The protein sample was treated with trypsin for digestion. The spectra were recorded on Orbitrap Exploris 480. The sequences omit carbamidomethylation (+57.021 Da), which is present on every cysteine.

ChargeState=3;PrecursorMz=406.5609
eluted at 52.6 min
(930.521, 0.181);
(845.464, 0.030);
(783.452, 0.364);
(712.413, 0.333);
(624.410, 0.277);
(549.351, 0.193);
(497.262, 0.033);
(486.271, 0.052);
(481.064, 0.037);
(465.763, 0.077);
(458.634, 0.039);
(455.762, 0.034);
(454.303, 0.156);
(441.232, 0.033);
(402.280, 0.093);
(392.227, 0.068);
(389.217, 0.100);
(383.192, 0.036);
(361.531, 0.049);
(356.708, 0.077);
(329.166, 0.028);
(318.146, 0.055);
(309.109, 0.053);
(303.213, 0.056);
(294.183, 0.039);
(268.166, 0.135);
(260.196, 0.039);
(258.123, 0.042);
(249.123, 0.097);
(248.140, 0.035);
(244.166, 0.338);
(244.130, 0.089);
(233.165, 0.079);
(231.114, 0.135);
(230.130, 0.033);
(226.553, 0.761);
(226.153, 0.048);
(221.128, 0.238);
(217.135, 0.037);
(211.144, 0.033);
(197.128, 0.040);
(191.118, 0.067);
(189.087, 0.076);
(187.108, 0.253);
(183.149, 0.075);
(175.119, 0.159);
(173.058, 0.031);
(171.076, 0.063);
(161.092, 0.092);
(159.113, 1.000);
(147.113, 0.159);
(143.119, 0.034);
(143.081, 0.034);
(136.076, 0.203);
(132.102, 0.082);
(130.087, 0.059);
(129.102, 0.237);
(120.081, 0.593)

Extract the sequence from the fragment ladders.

The precursor ion at m/z 406.5609 carries charge 3+, so its neutral mass is 1216.661 Da.

y fragments, read from the C-terminus, starting with one water and one proton (19.018):
y1 175.119: +156.101 = R
y2 303.213: +128.094 = K
y3 402.280: +99.067 = V
y4 549.351: +147.071 = F
y5 712.413: +163.062 = Y
y6 783.452: +71.039 = A
y7 930.521: +147.069 = F
Remaining mass between the last y ion and MH+: 287.15 = a gap (could be M + R, in either order)

So far the sequence reads [gap 287.15]FAYFVKR, with masses in place of the unread parts.

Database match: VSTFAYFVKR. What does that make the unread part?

287.15: VST, 287.148 by calculation
Total: 1216.660 Da calculated, 1216.661 Da from the precursor.

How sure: 99%
Peak identities: 175.119 [y1]; 303.213 [y2]; 402.280 [y3]; 549.351 [y4]; 712.413 [y5]; 356.708 [y5++]; 783.452 [y6]; 392.227 [y6++]; 930.521 [y7]; 465.763 [y7++]; 187.108 [b2]; 159.113 [a2]; 161.092 [int ST-CO]; 171.076 [int ST-H2O]; 189.087 [int ST]; 221.128 [int TF-CO]; 231.114 [int TF-H2O]; 249.123 [int TF]; 120.081 [F immonium]; 136.076 [Y immonium]